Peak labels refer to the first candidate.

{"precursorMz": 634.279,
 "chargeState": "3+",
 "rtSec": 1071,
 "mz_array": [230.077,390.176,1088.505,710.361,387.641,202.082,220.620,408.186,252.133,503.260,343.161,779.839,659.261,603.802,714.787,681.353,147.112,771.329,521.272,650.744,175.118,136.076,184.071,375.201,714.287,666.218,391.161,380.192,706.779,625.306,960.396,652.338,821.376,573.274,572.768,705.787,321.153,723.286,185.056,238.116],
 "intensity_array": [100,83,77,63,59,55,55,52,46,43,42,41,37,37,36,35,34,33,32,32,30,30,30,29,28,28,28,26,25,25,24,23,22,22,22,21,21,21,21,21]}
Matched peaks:
ion	m/z
y1 +K	147.112
y13 2+	659.261
y14 2+ +Q	723.286
y15 2+ +L	779.839
b2 +ND	230.077
b3 +I	343.161
y13-NH3 2+	650.744
y14-H2O 2+	714.287
y15-NH3 2+	771.329
b14-H2O 2+	714.787
a2	202.082
First choice: NDILQSLSGGGHDNHGNK with a calcium ion in place of two protons (+37.947 Da) (unlocalised)
Certainty: 40%
Other contenders: none found
Observed mass: 1899.815 Da

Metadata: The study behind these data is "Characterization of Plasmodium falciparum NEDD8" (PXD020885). The sample derives from Saccharomyces cerevisiae. Sample details: strain: BY4741; material: anti-HA immunoprecipitate of cell lysate; genotype: rub1 deletion expressing HA-tagged yeast Rub1; treatment: anti-HA immunoprecipitation; medium: YPD; extract: in-gel tryptic digest. Proteins were proteolysed with trypsin. Note that the data were acquired on Q Exactive HF with HCD fragmentation.